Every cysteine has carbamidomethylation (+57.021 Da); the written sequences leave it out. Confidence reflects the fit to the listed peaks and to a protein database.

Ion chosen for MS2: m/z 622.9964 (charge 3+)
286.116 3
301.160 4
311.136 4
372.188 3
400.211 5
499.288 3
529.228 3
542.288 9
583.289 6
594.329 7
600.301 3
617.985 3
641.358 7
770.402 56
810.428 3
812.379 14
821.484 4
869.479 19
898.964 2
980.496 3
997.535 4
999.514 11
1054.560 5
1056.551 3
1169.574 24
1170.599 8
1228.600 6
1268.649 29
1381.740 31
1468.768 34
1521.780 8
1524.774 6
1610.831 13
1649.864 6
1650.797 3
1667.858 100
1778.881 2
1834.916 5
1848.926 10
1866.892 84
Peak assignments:
542.29	y4
641.36	y5
770.40	y6
869.48	y7
997.54	y8
1054.56	y9
1169.57	y10
1268.65	y11
1381.74	y12
1468.77	y13
1610.83	y15
1667.86	y16
1521.78	y14-18
1649.86	y16-18
1650.80	y16-17
1778.88	y17-17
311.14	b4-17
980.50	b11-18
Peptide call: AQGAASLVDGQVEVMVHR
Estimated probability: 0.90
Formula: C78H131N25O26S
Share of listed intensity explained: 65%
Cleavages seen: 12 of 17
Stretches of unproven order: A1-Q2, M15-R18

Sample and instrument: Sample from Phytophthora nicotianae. The study asks which membrane proteins of Phytophthora parasitica zoospores could mediate environmental sensing, and whether they are polarized between flagella and cell body. Flagella and cell bodies were separated by vortexing, enriched for membrane proteins, gel-fractionated into bands and analysed by label-free LC-MS/MS in four biological replicates per fraction. Peptides were generated by digestion with trypsin. Which instrument? timsTOF Pro.